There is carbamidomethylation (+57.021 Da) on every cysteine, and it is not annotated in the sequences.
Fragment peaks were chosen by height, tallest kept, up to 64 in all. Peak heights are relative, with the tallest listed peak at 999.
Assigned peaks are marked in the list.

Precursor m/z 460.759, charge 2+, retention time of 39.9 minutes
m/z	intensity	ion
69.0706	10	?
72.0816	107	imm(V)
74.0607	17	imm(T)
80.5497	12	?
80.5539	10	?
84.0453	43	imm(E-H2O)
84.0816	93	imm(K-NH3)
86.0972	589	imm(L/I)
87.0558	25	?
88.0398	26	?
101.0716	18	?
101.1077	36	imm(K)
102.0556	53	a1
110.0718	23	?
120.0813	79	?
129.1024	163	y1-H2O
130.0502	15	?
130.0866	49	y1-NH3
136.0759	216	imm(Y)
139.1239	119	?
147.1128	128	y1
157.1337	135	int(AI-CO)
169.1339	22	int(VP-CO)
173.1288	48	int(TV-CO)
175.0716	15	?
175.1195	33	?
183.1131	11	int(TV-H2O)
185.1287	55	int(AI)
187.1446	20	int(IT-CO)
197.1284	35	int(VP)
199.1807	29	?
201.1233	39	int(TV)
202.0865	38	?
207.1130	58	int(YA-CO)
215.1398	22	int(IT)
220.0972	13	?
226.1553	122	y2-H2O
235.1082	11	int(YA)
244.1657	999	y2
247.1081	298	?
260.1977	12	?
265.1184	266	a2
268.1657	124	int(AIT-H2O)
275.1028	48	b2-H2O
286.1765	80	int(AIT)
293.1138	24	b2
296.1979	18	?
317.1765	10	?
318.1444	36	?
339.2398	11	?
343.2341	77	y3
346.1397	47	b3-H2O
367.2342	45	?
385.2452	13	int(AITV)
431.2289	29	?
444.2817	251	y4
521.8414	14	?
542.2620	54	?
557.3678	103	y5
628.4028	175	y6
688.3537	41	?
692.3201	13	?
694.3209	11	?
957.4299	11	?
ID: EYAITVPK
Estimated confidence: very high, 99%
Modifications: none
Monoisotopic mass: 919.5015 Da
Cleavages seen: 6 of 7
Observed mass: 919.503 Da

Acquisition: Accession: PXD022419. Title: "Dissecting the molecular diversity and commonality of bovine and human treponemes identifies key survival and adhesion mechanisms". Sample conditions: organism: Treponema phagedenis; material: cell pellet. Enzyme used for proteolysis: trypsin. Instrument = Q Exactive.